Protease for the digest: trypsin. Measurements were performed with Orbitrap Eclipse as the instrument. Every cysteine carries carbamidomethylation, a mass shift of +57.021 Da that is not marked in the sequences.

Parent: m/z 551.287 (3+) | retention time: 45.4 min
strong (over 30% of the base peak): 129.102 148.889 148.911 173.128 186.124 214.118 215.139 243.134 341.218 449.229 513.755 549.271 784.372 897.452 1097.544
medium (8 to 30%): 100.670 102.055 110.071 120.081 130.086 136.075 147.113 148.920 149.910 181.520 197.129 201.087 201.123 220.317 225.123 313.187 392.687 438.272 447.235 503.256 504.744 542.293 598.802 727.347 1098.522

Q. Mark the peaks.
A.
ion	m/z
a2+	215.139
y8+	784.372
int. VN	214.118
y11++	549.271
int. VN-CO	186.124
b2+	243.134
y11+	1097.544
y9+	897.452
y9++	449.229
y10++	513.755
y1-H2O+	129.102
y5+	503.256
int. AE	201.087
y12++	598.802
y1+	147.113
y1-NH3+	130.086
b2-H2O+	225.123
y8++	392.687
y7+	727.347
y10-H2O++	504.744
int. VNV	313.187
immonium H	110.071
a1+	102.055

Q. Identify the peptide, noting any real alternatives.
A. ELVNVAELGSHGNANK
Probability correct: 99%
Alternatives: none close

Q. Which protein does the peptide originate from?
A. Perforin-like protein PLP1 (PLP1, S8F8Y9), residues 991 to 1006.